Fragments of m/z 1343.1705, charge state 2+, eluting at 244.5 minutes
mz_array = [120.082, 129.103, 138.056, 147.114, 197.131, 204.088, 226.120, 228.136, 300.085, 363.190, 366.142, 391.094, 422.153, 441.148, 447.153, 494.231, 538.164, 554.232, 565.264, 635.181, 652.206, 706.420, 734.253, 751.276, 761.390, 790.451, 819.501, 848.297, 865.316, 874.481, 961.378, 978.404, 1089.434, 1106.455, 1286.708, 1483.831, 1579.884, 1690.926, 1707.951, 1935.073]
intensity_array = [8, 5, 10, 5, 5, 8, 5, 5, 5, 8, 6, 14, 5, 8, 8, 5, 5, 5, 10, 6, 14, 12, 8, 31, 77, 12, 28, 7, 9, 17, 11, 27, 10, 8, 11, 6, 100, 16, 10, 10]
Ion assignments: y1 = 147.114; y3 = 363.190; y4 = 494.231; y5 = 565.264; y7 = 761.390; y8 = 874.481; y12 = 1286.708; y15 = 1579.884; y15^2 = 790.451; y16 = 1707.951; y18 = 1935.073; b3 = 391.094; b4 = 538.164; b5 = 652.206; b6 = 751.276; b7 = 865.316; b8 = 978.404; b9 = 1106.455; y1-H2O = 129.103; y16-NH3 = 1690.926; b5-NH3 = 635.181; b6-NH3 = 734.253; b7-NH3 = 848.297; b8-NH3 = 961.378; b9-NH3 = 1089.434; PV internal = 197.131; QP internal = 226.120; NI internal = 228.136; C[Carbamidomethyl]FN internal = 422.153; F immonium = 120.082
Top hit: DDC[Carbamidomethyl]FNVNIQPPVGELLLPVAMSEK (prob. 99%)
Elemental formula: C118H189N29O38S2
Monoisotopic mass: 2684.3190 Da
Bond coverage: 14 of 23
From protein: AP-3 complex subunit beta-1 (AP3B1, O00203)
Location: 968-991
Protein's organism: Homo sapiens
Order not shown by the fragments: D1-C3, P10-V12, G13-L16, P18-V19, S22-E23

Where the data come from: The sample was prepared from Homo sapiens. Sample details: material: cell line; strain: IOSE397. The protease used was trypsin. Precursors were fragmented using HCD.